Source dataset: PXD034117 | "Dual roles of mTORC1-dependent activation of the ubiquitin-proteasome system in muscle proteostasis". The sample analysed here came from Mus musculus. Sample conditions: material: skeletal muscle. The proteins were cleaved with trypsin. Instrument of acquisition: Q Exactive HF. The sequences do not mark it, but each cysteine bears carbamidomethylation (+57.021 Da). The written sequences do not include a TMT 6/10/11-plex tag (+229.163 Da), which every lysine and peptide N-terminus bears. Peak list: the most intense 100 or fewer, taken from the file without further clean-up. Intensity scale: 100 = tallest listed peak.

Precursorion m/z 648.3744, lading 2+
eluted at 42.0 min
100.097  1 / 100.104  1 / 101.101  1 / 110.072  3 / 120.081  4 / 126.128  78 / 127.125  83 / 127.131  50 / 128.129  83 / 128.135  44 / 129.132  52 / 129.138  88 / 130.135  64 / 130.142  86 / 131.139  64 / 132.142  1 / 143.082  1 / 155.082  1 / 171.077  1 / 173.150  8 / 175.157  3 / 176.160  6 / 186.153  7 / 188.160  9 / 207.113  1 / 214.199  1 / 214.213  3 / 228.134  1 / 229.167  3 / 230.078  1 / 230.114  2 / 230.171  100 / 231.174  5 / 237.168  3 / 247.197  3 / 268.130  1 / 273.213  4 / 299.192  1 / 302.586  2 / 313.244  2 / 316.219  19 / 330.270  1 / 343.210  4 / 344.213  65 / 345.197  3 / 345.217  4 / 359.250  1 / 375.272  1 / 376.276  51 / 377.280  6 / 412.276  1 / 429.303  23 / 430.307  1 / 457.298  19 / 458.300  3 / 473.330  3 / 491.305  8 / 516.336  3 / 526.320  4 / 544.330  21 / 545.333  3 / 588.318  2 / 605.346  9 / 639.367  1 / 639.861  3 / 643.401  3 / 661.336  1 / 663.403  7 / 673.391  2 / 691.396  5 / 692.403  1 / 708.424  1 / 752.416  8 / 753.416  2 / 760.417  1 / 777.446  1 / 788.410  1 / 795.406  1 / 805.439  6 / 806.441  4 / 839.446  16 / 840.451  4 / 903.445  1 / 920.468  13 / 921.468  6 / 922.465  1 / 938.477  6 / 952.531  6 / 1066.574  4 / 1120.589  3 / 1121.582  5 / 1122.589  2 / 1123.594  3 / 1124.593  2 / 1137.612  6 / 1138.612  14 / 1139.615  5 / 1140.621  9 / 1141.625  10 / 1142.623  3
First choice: NISFNDK
Confidence in the match: 99%
PTMs: only the fixed ones
Molecular formula: C52[13C]8H96N12[15N]2O17
Monoisotopic mass: 1294.7287 Da
Precursor mass error: +4.3 ppm
Intensity explained: 88%
Bond coverage: 6 of 6
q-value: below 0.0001
Observed mass: 1294.734 Da
Identified fragments:
- tag ion, 230.171
- reporter, 129.138
- reporter, 130.142
- reporter, 127.125
- reporter, 128.129
- reporter, 126.128
- b1, 344.213
- reporter, 130.135
- reporter, 131.139
- reporter, 129.132
- y1, 376.276
- reporter, 127.131
- reporter, 128.135
- a2, 429.303
- b3, 544.330
- a1, 316.219
- b2, 457.298
- y5, 839.446
- b6, 920.468
- y3, 605.346
- y4, 752.416
- y2, 491.305
- a4, 663.403
- b6 iso1, 921.468
- y6, 952.531
- y1 iso1, 377.280
- b5, 805.439
- tag ion iso1, 231.174
- b4, 691.396
- b1 iso1, 345.217
- y5 iso1, 840.451
- b3-18, 526.320
- imm F, 120.081
- b5 iso1, 806.441
- precursor-17^2, 639.861
- b2 iso1, 458.300
- a3, 516.336
- b3 iso1, 545.333
- b4-18, 673.391
- y4 iso1, 753.416
- y3-17, 588.318
- b6 iso2, 922.465
- a2 iso1, 430.307
- reporter iso1, 132.142
- b4 iso1, 692.403
- b5-17, 788.410
- precursor-18^2, 639.367
- internal-ND, 230.078
- b6-17, 903.445
- y1-17, 359.250
- a5, 777.446